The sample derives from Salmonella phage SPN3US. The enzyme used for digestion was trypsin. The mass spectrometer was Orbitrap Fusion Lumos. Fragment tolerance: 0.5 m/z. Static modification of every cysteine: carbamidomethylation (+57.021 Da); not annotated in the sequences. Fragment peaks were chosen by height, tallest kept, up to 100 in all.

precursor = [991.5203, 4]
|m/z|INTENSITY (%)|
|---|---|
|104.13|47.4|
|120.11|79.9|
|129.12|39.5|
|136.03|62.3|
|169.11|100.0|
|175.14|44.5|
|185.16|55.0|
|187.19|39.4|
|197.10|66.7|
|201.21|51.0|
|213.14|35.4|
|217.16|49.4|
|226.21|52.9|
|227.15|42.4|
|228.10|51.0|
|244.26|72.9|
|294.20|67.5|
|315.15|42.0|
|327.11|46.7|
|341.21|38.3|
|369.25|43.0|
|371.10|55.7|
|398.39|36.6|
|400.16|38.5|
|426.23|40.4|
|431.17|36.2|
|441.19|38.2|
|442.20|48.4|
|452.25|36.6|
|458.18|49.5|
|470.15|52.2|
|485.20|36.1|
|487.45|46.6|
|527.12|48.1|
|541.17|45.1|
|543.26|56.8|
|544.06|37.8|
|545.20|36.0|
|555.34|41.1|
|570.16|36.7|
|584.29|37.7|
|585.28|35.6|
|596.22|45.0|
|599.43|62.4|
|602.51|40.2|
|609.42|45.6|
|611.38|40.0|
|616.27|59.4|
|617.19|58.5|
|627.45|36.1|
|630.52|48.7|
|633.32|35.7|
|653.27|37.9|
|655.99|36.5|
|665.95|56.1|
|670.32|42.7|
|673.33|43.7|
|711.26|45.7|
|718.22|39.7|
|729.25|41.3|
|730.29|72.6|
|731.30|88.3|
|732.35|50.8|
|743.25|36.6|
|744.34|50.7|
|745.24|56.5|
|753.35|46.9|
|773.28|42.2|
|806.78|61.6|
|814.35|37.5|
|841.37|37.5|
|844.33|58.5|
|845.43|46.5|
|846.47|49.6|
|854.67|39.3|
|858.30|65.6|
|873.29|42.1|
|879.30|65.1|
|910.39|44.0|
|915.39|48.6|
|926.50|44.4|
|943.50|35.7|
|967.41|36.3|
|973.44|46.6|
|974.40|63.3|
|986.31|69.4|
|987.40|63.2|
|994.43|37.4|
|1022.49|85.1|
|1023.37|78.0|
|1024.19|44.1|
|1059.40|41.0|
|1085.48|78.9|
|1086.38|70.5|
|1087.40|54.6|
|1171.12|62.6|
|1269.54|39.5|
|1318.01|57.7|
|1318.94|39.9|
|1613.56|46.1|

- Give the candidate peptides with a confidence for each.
  1. LMTQAAEIGAVIMPPVPAFYHLPQTLDDVINQTVNR (confidence 99%)

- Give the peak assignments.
  y6 = 731.30, Imm-F = 120.11, b11 = 1085.48, b10 = 986.31, b8 = 858.30, y20++ = 1171.12, Imm-Y = 136.03, b6 = 616.27, y5 = 617.19, y7 = 844.33, b7 = 745.24, y6 iso1 = 732.35, b9 = 915.39, y1 = 175.14, y22++ or y11-NH3 = 1269.54, y8 = 943.50